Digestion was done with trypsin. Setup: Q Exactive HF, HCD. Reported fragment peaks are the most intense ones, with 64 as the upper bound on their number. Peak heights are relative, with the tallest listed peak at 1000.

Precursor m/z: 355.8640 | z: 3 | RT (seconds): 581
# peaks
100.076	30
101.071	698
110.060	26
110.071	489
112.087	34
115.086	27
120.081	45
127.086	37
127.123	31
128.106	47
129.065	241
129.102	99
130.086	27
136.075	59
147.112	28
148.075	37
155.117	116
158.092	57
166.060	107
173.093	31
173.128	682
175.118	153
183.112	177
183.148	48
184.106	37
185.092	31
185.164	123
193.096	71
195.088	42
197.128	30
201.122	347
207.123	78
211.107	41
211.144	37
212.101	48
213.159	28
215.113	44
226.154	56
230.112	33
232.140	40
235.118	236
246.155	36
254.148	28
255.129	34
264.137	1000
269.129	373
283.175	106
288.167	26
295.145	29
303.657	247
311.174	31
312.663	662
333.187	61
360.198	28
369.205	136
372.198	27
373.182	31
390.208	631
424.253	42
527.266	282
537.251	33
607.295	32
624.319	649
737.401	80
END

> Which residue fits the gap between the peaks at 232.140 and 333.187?
A gap of 101.047 fits threonine (T), residue mass 101.048.

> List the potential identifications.
GATVLPHGTGR
Certainty: 99%
Runners-up: n/a

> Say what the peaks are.
175.118: y1
232.140: y2
333.187: y3
390.208: y4
527.266: y5
264.137: y5^2+
624.319: y6
312.663: y6^2+
737.401: y7
369.205: y7^2+
129.065: b2
230.112: b3
158.092: y1-NH3
215.113: y2-NH3
372.198: y4-H2O
373.182: y4-NH3
255.129: y5-H2O^2+
607.295: y6-NH3
303.657: y6-H2O^2+
360.198: y7-H2O^2+
212.101: b3-H2O
311.174: b4-H2O
424.253: b5-H2O
101.071: a2
173.093: internal-AT
173.128: internal-TV-CO
183.112: internal-TV-H2O
183.148: internal-LP-CO
185.164: internal-VL-CO
195.088: internal-HG
201.122: internal-TV
207.123: internal-PH-CO
211.144: internal-LP
213.159: internal-VL
235.118: internal-PH
110.071: imm H
112.087: imm R-NH3

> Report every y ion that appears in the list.
y1, y2, y3, y4, y5, y6 and y7.

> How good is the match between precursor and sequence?
The computed m/z is 355.8648; the error is therefore -2.4 ppm.